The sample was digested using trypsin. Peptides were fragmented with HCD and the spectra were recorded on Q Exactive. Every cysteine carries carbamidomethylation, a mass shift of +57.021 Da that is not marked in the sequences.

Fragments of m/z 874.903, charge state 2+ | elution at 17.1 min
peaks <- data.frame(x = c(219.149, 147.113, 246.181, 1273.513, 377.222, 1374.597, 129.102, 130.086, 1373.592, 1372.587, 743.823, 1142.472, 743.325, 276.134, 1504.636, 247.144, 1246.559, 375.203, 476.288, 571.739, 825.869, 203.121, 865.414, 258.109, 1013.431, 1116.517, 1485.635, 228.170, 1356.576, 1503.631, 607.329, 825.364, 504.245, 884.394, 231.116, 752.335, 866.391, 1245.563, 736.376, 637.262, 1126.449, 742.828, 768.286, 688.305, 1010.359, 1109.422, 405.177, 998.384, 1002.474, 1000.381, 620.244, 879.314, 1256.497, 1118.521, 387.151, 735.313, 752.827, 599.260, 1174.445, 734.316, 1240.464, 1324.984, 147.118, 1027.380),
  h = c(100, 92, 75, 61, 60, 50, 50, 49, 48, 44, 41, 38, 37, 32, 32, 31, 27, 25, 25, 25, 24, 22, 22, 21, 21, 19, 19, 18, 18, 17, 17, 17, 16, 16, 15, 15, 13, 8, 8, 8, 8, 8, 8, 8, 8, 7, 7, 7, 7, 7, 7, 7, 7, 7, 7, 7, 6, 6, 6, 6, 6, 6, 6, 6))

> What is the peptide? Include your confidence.
1. VFQEENHEEMVMVK [99%]

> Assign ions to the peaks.
129.102 y1-H2O; 130.086 y1-NH3; 147.113 y1; 203.121 int(MV-CO); 219.149 a2; 228.170 y2-H2O; 231.116 int(MV); 246.181 y2; 247.144 b2; 258.109 int(QE); 276.134 int(FQ); 375.203 b3; 377.222 y3; 387.151 int(QEE); 405.177 int(FQE); 476.288 y4; 504.245 b4; 571.739 b9 2+; 607.329 y5; 637.262 b10 2+; 736.376 y6; 742.828 y12-H2O 2+; 743.325 y12-NH3 2+; 743.823 y12-NH3 2+ iso1; 825.364 y13 2+; 825.869 y13 2+ iso1; 865.414 y7; 866.391 precursor-NH3 2+; 884.394 b7; 1002.474 y8; 1013.431 b8; 1116.517 y9; 1142.472 b9; 1245.563 y10; 1256.497 b10-NH3; 1273.513 b10; 1356.576 y11-H2O; 1372.587 b11; 1373.592 b11 iso1; 1374.597 y11; 1503.631 b12

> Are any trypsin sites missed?
Zero missed sites.

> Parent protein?
GTP cyclohydrolase 1 (folE, A3DHH6, Acetivibrio thermocellus), residues 55 to 68.